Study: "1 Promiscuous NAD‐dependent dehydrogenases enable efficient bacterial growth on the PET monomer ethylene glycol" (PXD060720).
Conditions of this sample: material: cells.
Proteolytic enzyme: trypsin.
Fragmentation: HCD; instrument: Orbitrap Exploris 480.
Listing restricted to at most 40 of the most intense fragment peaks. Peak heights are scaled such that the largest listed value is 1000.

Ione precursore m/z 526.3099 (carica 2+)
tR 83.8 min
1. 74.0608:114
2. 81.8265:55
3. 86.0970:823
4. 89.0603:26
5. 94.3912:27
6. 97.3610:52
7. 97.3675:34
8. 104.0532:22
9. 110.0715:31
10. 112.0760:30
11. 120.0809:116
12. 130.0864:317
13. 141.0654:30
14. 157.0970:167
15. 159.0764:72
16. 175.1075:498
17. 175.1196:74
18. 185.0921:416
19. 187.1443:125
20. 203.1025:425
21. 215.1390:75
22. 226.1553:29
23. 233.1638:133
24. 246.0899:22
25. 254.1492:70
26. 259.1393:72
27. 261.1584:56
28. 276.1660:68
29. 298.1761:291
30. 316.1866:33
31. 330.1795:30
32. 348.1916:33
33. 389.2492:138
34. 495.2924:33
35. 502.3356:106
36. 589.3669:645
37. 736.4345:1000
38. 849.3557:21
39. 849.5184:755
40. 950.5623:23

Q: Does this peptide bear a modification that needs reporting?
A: No, nothing to report.

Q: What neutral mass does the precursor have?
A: 1050.605 Da, i.e. (m/z − 1.00728) × 2.

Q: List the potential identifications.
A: TTLFSLITR
Reliability: near certain

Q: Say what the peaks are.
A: 74.0608 a1 | 86.0970 imm L/I | 120.0809 imm F | 175.1075 a2 | 175.1196 y1 | 185.0921 b2-18 | 187.1443 TL-28 internal | 203.1025 b2 | 215.1390 TL internal | 233.1638 LF-28 internal | 259.1393 y2-17 | 261.1584 LF internal | 276.1660 y2 | 298.1761 b3-18 | 316.1866 b3 | 330.1795 LFS-18 internal | 348.1916 LFS internal | 389.2492 y3 | 502.3356 y4 | 589.3669 y5 | 736.4345 y6 | 849.5184 y7 | 950.5623 y8

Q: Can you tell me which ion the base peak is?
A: The m/z 736.4345 peak is y6, meaning the last 6 residues (FSLITR), charge 1+.